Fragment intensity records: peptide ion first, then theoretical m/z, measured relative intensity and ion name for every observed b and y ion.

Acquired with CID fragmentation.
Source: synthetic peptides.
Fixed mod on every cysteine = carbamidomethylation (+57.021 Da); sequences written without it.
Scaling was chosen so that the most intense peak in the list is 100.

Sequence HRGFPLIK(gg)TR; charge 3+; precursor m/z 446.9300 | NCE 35
MZ=147.587|INT=2 (b2++)
MZ=175.119|INT=4 (y1)
MZ=176.098|INT=1 (b3++)
MZ=249.632|INT=8 (b4++)
MZ=259.656|INT=6 (y3++)
MZ=276.167|INT=30 (y2)
MZ=294.167|INT=3 (b2)
MZ=298.159|INT=67 (b5++)
MZ=316.198|INT=31 (y4++)
MZ=354.701|INT=78 (b6++)
MZ=372.740|INT=1 (y5++)
MZ=411.243|INT=80 (b7++)
MZ=421.266|INT=16 (y6++)
MZ=494.801|INT=1 (y7++)
MZ=498.257|INT=27 (b4)
MZ=518.305|INT=100 (y3)
MZ=523.311|INT=3 (y8++)
MZ=532.312|INT=25 (b8++)
MZ=582.835|INT=5 (b9++)
MZ=601.362|INT=3 (y9++)
MZ=631.389|INT=80 (y4)
MZ=708.394|INT=37 (b6)
MZ=744.473|INT=8 (y5)
MZ=821.478|INT=5 (b7)
MZ=841.525|INT=3 (y6)

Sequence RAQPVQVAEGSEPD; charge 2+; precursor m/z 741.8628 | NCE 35
MZ=231.098|INT=25 (y2)
MZ=356.204|INT=6 (b3)
MZ=360.140|INT=2 (y3)
MZ=490.270|INT=3 (b9++)
MZ=504.194|INT=3 (y5)
MZ=518.780|INT=8 (b10++)
MZ=552.325|INT=7 (b5)
MZ=562.296|INT=4 (b11++)
MZ=626.818|INT=15 (b12++)
MZ=633.236|INT=11 (y6)
MZ=675.344|INT=4 (b13++)
MZ=680.384|INT=8 (b6)
MZ=704.273|INT=12 (y7)
MZ=779.452|INT=14 (b7)
MZ=803.342|INT=4 (y8)
MZ=850.489|INT=14 (b8)
MZ=931.400|INT=5 (y9)
MZ=979.532|INT=16 (b9)
MZ=1036.553|INT=4 (b10)
MZ=1123.585|INT=11 (b11)
MZ=1127.521|INT=5 (y11)
MZ=1252.628|INT=100 (b12)
MZ=1255.580|INT=1 (y12)

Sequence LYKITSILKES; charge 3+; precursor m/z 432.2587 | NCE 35
MZ=235.092|INT=2 (y2)
MZ=238.639|INT=8 (y4++)
MZ=277.155|INT=16 (b2)
MZ=295.181|INT=18 (y5++)
MZ=310.194|INT=5 (b5++)
MZ=338.697|INT=9 (y6++)
MZ=353.710|INT=14 (b6++)
MZ=363.187|INT=19 (y3)
MZ=389.221|INT=5 (y7++)
MZ=405.250|INT=4 (b3)
MZ=410.252|INT=21 (b7++)
MZ=466.794|INT=4 (b8++)
MZ=476.271|INT=100 (y4)
MZ=509.811|INT=88 (y9++)
MZ=518.334|INT=6 (b4)
MZ=530.842|INT=2 (b9++)
MZ=589.356|INT=15 (y5)
MZ=591.342|INT=83 (y10++)
MZ=595.363|INT=13 (b10++)
MZ=619.381|INT=11 (b5)
MZ=676.388|INT=10 (y6)
MZ=706.413|INT=24 (b6)
MZ=777.435|INT=2 (y7)
MZ=819.497|INT=7 (b7)
MZ=890.519|INT=1 (y8)
MZ=932.582|INT=1 (b8)

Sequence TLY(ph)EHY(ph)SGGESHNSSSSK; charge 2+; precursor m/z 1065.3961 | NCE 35
MZ=408.209|INT=4 (y4)
MZ=458.169|INT=4 (b3)
MZ=481.712|INT=6 (y9++)
MZ=510.223|INT=12 (y10++)
MZ=582.250|INT=9 (y12++)
MZ=609.284|INT=21 (y6)
MZ=649.212|INT=27 (b10++)
MZ=724.270|INT=24 (b5)
MZ=746.343|INT=15 (y7)
MZ=761.258|INT=13 (b12++)
MZ=772.294|INT=7 (y14++)
MZ=818.279|INT=9 (b13++)
MZ=833.375|INT=37 (y8)
MZ=948.827|INT=6 (b16++)
MZ=958.330|INT=66 (y16++)
MZ=962.417|INT=5 (y9)
MZ=967.300|INT=100 (b6)
MZ=992.343|INT=17 (b17++)
MZ=1019.439|INT=10 (y10)
MZ=1054.332|INT=9 (b7)
MZ=1076.460|INT=17 (y11)
MZ=1163.492|INT=46 (y12)
MZ=1297.417|INT=32 (b10)
MZ=1406.522|INT=63 (y13)
MZ=1521.508|INT=10 (b12)
MZ=1543.581|INT=17 (y14)
MZ=1635.551|INT=8 (b13)
MZ=1722.583|INT=9 (b14)

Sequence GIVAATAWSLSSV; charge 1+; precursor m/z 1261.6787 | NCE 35
MZ=412.255|INT=4 (b5)
MZ=513.303|INT=1 (b6)
MZ=584.340|INT=11 (b7)
MZ=678.346|INT=10 (y6)
MZ=749.383|INT=10 (y7)
MZ=770.420|INT=47 (b8)
MZ=850.430|INT=5 (y8)
MZ=857.452|INT=27 (b9)
MZ=921.468|INT=5 (y9)
MZ=970.536|INT=72 (b10)
MZ=992.505|INT=6 (y10)
MZ=1057.568|INT=22 (b11)
MZ=1091.573|INT=9 (y11)
MZ=1144.600|INT=100 (b12)
MZ=1204.657|INT=3 (y12)

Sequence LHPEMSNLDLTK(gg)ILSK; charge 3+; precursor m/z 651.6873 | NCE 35
MZ=234.145|INT=12 (y2)
MZ=251.150|INT=28 (b2)
MZ=347.229|INT=4 (y3)
MZ=402.253|INT=1 (y6++)
MZ=458.795|INT=4 (y7++)
MZ=460.313|INT=5 (y4)
MZ=461.726|INT=3 (b8++)
MZ=516.308|INT=2 (y8++)
MZ=519.240|INT=5 (b9++)
MZ=572.850|INT=2 (y9++)
MZ=575.782|INT=3 (b10++)
MZ=608.286|INT=3 (b5)
MZ=626.306|INT=4 (b11++)
MZ=629.872|INT=2 (y10++)
MZ=673.388|INT=1 (y11++)
MZ=702.451|INT=7 (y5)
MZ=738.908|INT=3 (y12++)
MZ=747.375|INT=3 (b12++)
MZ=803.499|INT=13 (y6)
MZ=809.361|INT=4 (b7)
MZ=851.956|INT=100 (y14++)
MZ=860.459|INT=11 (b14++)
MZ=903.975|INT=10 (b15++)
MZ=916.583|INT=4 (y7)
MZ=922.445|INT=3 (b8)
MZ=1031.609|INT=5 (y8)
MZ=1037.472|INT=5 (b9)
MZ=1150.556|INT=2 (b10)
MZ=1251.604|INT=1 (b11)

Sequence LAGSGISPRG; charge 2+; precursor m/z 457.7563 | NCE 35
MZ=185.128|INT=33 (b2)
MZ=242.150|INT=8 (b3)
MZ=329.182|INT=32 (b4)
MZ=337.185|INT=1 (y7++)
MZ=365.696|INT=14 (y8++)
MZ=386.203|INT=13 (b5)
MZ=401.214|INT=9 (y9++)
MZ=416.225|INT=95 (y4)
MZ=420.240|INT=26 (b9++)
MZ=499.287|INT=31 (b6)
MZ=529.309|INT=25 (y5)
MZ=586.331|INT=54 (y6)
MZ=673.363|INT=15 (y7)
MZ=730.384|INT=100 (y8)
MZ=801.421|INT=12 (y9)

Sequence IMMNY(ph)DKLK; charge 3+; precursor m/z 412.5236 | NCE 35
MZ=130.602|INT=2 (y2++)
MZ=147.113|INT=3 (y1)
MZ=245.132|INT=7 (b2)
MZ=260.197|INT=3 (y2)
MZ=373.678|INT=2 (y5++)
MZ=376.172|INT=2 (b3)
MZ=388.292|INT=5 (y3)
MZ=430.699|INT=5 (y6++)
MZ=488.687|INT=4 (b7++)
MZ=496.220|INT=100 (y7++)
MZ=503.319|INT=3 (y4)
MZ=545.229|INT=1 (b8++)
MZ=561.740|INT=42 (y8++)
MZ=746.348|INT=3 (y5)
MZ=860.391|INT=4 (y6)

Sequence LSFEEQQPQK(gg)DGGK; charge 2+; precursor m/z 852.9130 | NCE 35
MZ=261.156|INT=5 (y3)
MZ=376.183|INT=10 (y4)
MZ=422.220|INT=2 (y7++)
MZ=477.234|INT=5 (b4)
MZ=606.277|INT=6 (b5)
MZ=614.799|INT=3 (y10++)
MZ=618.321|INT=12 (y5)
MZ=679.321|INT=4 (y11++)
MZ=734.336|INT=12 (b6)
MZ=746.379|INT=3 (y6)
MZ=751.350|INT=5 (b12++)
MZ=752.855|INT=27 (y12++)
MZ=796.371|INT=36 (y13++)
MZ=843.432|INT=100 (y7)
MZ=862.394|INT=10 (b7)
MZ=971.490|INT=17 (y8)
MZ=1087.505|INT=5 (b9)
MZ=1099.549|INT=11 (y9)
MZ=1228.592|INT=15 (y10)
MZ=1329.643|INT=8 (b10)
MZ=1357.634|INT=3 (y11)
MZ=1444.670|INT=14 (b11)
MZ=1501.692|INT=1 (b12)
MZ=1558.713|INT=1 (b13)

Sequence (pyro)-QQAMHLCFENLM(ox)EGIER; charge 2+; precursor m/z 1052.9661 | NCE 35
MZ=304.162|INT=4 (y2)
MZ=311.135|INT=7 (b3)
MZ=417.246|INT=3 (y3)
MZ=442.175|INT=5 (b4)
MZ=474.267|INT=40 (y4)
MZ=500.212|INT=1 (b8++)
MZ=579.234|INT=100 (b5)
MZ=603.310|INT=18 (y5)
MZ=621.755|INT=2 (b10++)
MZ=627.295|INT=2 (y10++)
MZ=678.297|INT=2 (b11++)
MZ=692.318|INT=66 (b6)
MZ=707.310|INT=2 (y11++)
MZ=750.345|INT=19 (y6)
MZ=751.815|INT=11 (b12++)
MZ=763.853|INT=2 (y12++)
MZ=816.336|INT=4 (b13++)
MZ=832.382|INT=68 (y13++)
MZ=844.847|INT=55 (b14++)
MZ=852.349|INT=51 (b7)
MZ=863.429|INT=16 (y7)
MZ=897.902|INT=15 (y14++)
MZ=901.389|INT=10 (b15++)
MZ=933.421|INT=16 (y15++)
MZ=965.910|INT=5 (b16++)
MZ=977.472|INT=42 (y8)
MZ=997.450|INT=2 (y16++)
MZ=999.418|INT=28 (b8)
MZ=1106.515|INT=60 (y9)
MZ=1128.460|INT=37 (b9)
MZ=1242.503|INT=23 (b10)
MZ=1253.583|INT=40 (y10)
MZ=1355.587|INT=28 (b11)
MZ=1413.614|INT=96 (y11)
MZ=1502.623|INT=7 (b12)
MZ=1526.698|INT=46 (y12)
MZ=1631.665|INT=15 (b13)
MZ=1663.757|INT=7 (y13)
MZ=1688.687|INT=3 (b14)
MZ=1801.771|INT=6 (b15)
MZ=1930.813|INT=11 (b16)